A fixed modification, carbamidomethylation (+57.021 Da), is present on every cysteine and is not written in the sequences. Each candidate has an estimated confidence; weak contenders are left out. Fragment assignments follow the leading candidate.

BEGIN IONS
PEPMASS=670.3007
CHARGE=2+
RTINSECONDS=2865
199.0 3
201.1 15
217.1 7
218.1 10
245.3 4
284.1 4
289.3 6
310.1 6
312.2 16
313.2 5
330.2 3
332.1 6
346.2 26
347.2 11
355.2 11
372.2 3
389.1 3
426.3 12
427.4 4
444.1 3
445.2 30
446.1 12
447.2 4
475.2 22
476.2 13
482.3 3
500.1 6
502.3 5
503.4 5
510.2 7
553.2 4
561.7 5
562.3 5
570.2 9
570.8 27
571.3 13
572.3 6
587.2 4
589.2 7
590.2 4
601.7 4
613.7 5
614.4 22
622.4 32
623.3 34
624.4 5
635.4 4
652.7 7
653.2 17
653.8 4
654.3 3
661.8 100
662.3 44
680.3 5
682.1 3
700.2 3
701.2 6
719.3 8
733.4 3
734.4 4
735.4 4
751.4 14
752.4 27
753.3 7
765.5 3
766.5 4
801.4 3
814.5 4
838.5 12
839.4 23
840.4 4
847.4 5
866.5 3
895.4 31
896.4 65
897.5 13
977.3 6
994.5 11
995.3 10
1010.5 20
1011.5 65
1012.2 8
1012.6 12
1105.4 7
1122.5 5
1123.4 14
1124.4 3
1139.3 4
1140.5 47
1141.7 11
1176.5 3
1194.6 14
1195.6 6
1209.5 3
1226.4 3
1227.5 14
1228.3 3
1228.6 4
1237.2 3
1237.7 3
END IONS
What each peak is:
218.1: y2+
289.3: y3+
346.2: y4+
475.2: y5+
622.4: y6+
751.4: y7+
838.5: y8+
895.4: y9+
1010.5: y10+
570.2: y11++
1226.4: y12+
201.1: b2+
330.2: b3+
445.2: b4+
502.3: b5+
589.2: b6+
994.5: b9+
733.4: y7-H2O+
734.4: y7-NH3+
1209.5: y12-NH3+
312.2: b3-H2O+
571.3: b6-H2O+
700.2: b7-H2O+
847.4: b8-H2O+
446.1: b4+ 13C
572.3: b6-H2O+ 13C
590.2: b6+ 13C
Top hit: LSEDGSEFEGAAK [99%]
Theoretical neutral mass: 1338.5939 Da
Error: -5.3 ppm
Intensity explained: 28%
Protein: Galectin (AB1Y20_009356, A0AB34K1D5)
Position in protein: 159-171
Observed mass: 1338.587 Da
Order taken from the database: A12-K13

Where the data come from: The specimen is from Prymnesium parvum. Recorded for this sample: strain: 12B1; material: lyophilized cell pellet; extract: tryptic peptides (urea/SDS lysate). Proteolysis was carried out with trypsin. Data were collected with CID fragmentation on Orbitrap Fusion. Fragment m/z values are accurate only to about 0.5.